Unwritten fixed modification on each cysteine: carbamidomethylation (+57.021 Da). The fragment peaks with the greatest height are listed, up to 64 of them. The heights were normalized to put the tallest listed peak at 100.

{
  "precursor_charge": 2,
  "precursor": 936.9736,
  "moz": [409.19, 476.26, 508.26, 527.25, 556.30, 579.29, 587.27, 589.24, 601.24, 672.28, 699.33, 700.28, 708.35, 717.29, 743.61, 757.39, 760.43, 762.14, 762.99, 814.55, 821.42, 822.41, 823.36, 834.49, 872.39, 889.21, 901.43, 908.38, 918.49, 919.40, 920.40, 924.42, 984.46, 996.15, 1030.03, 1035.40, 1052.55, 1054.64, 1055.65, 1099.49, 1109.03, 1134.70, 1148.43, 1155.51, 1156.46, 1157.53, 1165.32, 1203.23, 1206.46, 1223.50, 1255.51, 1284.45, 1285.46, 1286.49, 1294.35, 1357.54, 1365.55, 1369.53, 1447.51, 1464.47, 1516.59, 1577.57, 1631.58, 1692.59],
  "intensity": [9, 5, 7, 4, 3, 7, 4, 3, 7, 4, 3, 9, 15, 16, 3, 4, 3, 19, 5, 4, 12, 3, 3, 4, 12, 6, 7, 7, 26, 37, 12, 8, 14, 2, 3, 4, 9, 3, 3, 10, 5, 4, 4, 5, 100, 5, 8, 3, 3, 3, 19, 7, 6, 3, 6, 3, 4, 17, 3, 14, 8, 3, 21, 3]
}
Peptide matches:
1. LQDFNVGDYIEAVLDR(+6.02) (almost certain, 99%)
PTMs: a heavy SILAC label on R16 | Elemental formula: C77[13C]6H127N21O28 | Calculated monoisotopic mass: 1871.9361 Da | Bonds covered: 14 of 15 | Precursor neutral mass: 1871.933 Da | Stretches of unproven order: L1-Q2
Fragment annotation:
* 409.19 = y3
* 508.26 = y4
* 579.29 = y5
* 708.35 = y6
* 821.42 = y7
* 984.46 = y8
* 1099.49 = y9
* 1156.46 = y10
* 1255.51 = y11
* 1369.53 = y12
* 1516.59 = y13
* 1631.58 = y14
* 717.29 = b6
* 889.21 = b8
* 1052.55 = b9
* 1165.32 = b10
* 1294.35 = b11
* 1365.55 = b12
* 1464.47 = b13
* 1577.57 = b14
* 1692.59 = b15
* 601.24 = b5-NH3
* 699.33 = b6-H2O
* 700.28 = b6-NH3
* 757.39 = b7-NH3
* 872.39 = b8-NH3
* 1035.40 = b9-NH3
* 1148.43 = b10-NH3
* 1447.51 = b13-NH3
* 476.26 = a4
* 822.41 = y7 isotope
* 1157.53 = y10 isotope

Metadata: Organism: Homo sapiens. Recorded for this sample: strain: 293T; material: cell lysate; extract: streptavidin affinity purification. Protease for the digest: trypsin. Instrument = LTQ Orbitrap Velos. MS2 resolution: low (0.5 m/z tolerance).